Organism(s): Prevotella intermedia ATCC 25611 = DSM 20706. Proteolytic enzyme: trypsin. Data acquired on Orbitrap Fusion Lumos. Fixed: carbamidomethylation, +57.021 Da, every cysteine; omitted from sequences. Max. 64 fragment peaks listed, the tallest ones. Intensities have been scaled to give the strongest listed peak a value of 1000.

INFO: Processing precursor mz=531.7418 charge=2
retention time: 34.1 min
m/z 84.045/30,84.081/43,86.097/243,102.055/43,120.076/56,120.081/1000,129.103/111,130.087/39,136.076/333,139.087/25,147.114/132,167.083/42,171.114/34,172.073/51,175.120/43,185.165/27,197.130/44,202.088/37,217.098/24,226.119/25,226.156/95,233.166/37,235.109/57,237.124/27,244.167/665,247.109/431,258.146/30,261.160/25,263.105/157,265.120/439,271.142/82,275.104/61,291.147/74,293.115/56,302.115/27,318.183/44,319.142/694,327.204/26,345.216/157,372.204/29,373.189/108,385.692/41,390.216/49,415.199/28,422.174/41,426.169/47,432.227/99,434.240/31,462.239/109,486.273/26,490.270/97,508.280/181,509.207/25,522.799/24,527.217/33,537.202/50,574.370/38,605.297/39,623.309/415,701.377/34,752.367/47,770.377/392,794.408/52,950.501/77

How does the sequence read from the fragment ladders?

Charge 2+ and m/z 531.7418 put the neutral mass of the precursor at 1061.469 Da.

From the C-terminus, the y series, with water plus one proton (19.018) as its origin:
y1 147.114: +128.096 = K
y2 244.167: +97.053 = P
y3 345.216: +101.049 = T
y4 508.280: +163.064 = Y
y5 623.309: +115.029 = D
y6 770.377: +147.068 = F
What remains between the final y ion and the whole peptide (MH+)? 292.10 = a mass that would fit E + Y

These steps get as far as <292.10>FDYTPK, leaving the gaps open.

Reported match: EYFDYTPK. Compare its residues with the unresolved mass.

- EY: calculated 292.106, observed 292.10
Calculated mass 1061.471 Da; observed 1061.469 Da.

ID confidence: 0.99
Identified fragments: Imm-E-H2O = 84.045, Imm-K-NH3 = 84.081, a1 = 102.055, Imm-F = 120.081, y1-H2O = 129.103, y1-NH3 = 130.087, Imm-Y = 136.076, y1 = 147.114, y2-H2O = 226.156, internal FD-CO = 235.109, y2 = 244.167, internal FD = 263.105, a2 = 265.120, b2-H2O = 275.104, b2 = 293.115, y3-H2O = 327.204, y3 = 345.216, y6 2+ = 385.692, b3-H2O = 422.174, internal YFD = 426.169, y4-H2O = 490.270, y4 = 508.280, internal FDYT = 527.217, b4-H2O = 537.202, y5-H2O = 605.297, y5 = 623.309, y6-H2O = 752.367, y6 = 770.377